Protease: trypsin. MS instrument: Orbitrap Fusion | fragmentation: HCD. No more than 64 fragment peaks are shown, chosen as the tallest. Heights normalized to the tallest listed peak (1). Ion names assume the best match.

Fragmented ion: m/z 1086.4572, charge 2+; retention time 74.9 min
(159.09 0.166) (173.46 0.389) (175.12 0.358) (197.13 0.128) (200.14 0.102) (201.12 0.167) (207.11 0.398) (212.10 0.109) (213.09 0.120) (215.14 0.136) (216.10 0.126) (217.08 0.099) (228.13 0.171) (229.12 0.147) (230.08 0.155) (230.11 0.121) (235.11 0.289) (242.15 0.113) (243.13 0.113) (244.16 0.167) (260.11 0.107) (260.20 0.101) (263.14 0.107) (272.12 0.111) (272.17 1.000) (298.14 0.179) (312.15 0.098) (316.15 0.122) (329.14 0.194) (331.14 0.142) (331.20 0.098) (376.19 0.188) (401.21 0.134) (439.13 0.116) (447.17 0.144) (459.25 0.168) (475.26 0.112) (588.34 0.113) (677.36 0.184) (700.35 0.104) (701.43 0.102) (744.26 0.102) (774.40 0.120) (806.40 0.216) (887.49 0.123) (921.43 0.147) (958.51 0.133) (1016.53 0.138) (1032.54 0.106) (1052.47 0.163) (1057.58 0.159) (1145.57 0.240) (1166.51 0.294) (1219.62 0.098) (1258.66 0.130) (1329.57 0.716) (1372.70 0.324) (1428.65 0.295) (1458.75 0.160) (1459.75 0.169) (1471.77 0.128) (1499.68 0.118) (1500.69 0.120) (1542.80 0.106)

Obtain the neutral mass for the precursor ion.
2170.900 Da, found by subtracting 1.00728 from the m/z and multiplying the difference by 2.

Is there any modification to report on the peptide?
Reportable modification: yes; carbamidomethylation on C5.

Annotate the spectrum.
y1 = 175.12, y2 = 272.17, y3 = 401.21, y5 = 677.36, y6 = 806.40, y7 = 921.43, y8 = 1052.47, y9 = 1166.51, y10 = 1329.57, y11 = 1428.65, y12 = 1499.68, b2 = 235.11, b6 = 744.26, a2 = 207.11, int(C[Carbamidomethyl]AV) = 331.14, int(YDC[Carbamidomethyl]) = 439.13, y12 isotope = 1500.69

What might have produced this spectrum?
SFYDC[Carbamidomethyl]AVYNMDEYLEPR [99%]